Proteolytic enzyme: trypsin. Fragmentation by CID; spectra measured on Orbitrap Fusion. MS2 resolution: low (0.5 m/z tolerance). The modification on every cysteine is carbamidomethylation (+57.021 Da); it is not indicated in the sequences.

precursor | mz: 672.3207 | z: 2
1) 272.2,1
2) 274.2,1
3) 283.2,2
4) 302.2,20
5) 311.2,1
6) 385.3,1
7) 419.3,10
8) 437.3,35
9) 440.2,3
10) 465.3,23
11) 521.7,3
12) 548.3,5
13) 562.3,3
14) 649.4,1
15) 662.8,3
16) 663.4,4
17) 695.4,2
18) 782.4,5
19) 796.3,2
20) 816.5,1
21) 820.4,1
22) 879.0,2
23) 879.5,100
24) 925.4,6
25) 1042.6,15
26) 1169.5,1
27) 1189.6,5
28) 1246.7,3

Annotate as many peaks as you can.
419.3 y3; 548.3 y4; 695.4 y5; 782.4 y6; 879.5 y7; 440.2 y7++; 1042.6 y8; 521.7 y8++; 1189.6 y9; 1246.7 y10; 302.2 b3; 465.3 b4; 562.3 b5; 649.4 b6; 796.3 b7; 925.4 b8; 1169.5 b10; 274.2 a3; 437.3 a4; 663.4 p-H2O++

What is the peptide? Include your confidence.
{"PGFYPSFEPFR": 0.99}

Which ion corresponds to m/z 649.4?
Identity of m/z 649.4: b6 - the first 6 residues (PGFYPS), charge 1+.

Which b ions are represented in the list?
b3, b4, b5, b6, b7, b8 and b10.

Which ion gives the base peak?
mz=879.5; ion=y7; description=the last 7 residues (PSFEPFR), charge 1+

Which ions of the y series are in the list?
y3, y4, y5, y6, y7, y8, y9 and y10.